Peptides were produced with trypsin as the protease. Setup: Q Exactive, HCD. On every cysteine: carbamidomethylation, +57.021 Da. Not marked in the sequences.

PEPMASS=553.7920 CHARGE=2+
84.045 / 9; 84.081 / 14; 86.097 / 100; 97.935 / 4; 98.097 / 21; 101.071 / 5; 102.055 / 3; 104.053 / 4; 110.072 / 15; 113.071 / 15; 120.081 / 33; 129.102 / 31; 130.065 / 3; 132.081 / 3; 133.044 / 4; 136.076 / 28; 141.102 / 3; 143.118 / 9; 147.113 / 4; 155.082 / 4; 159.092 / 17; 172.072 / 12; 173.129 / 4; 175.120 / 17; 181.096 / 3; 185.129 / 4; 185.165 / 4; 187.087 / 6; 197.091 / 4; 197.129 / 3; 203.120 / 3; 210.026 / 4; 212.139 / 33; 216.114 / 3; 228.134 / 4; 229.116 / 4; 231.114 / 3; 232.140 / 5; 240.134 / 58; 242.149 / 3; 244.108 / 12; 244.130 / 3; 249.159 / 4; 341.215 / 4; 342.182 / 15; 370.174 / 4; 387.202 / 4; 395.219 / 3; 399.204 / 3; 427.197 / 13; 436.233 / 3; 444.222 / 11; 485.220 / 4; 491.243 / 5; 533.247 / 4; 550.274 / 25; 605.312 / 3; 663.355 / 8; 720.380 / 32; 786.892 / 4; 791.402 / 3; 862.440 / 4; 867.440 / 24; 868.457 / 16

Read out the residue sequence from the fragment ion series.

Precursor record: m/z 553.7920 | charge 2+ | neutral mass 1105.569 Da.

y-ion series, C-terminus onward, starting at 19.018 (water plus a proton):
y1 175.120: +156.102 = R
y2 232.140: +57.020 = G
y4 436.233: +204.093 = a gap that may be F + G (this step gives no order)
y5 550.274: +114.041 = N
y6 663.355: +113.081 = L/I
y7 720.380: +57.025 = G
y8 867.440: +147.060 = F
From the final y ion to the full peptide (MH+): 239.14 = an unassigned stretch

We read the b series from the N-terminus, starting from a proton (1.007):
b ion 240.134: +239.127 = an unassigned stretch
b ion 387.202: +147.068 = F
b ion 444.222: +57.020 = G

From these steps alone: <gap 239.127>FGLN<gap 204.093>GR. I and L are not distinguished.

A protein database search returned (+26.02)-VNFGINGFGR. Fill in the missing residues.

The gap of 239.127 is (+26.02)-VN, calculated 239.127.
The gap of 204.093 is GF, calculated 204.090.
Peptide mass: 1105.567 Da (calculated).

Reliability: very likely, 85%
What each peak is:
imm L/I: 86.097
a(1): 98.097
imm F: 120.081
internal NG: 172.072
y(1): 175.120
a(2): 212.139
internal IN: 228.134
y(2): 232.140
b(2): 240.134
b(3)-NH3: 370.174
b(3): 387.202
b(4)-NH3: 427.197
y(4): 436.233
b(4): 444.222
y(9)++: 491.243
y(5)-NH3: 533.247
y(5): 550.274
y(6): 663.355
y(7): 720.380
y(8): 867.440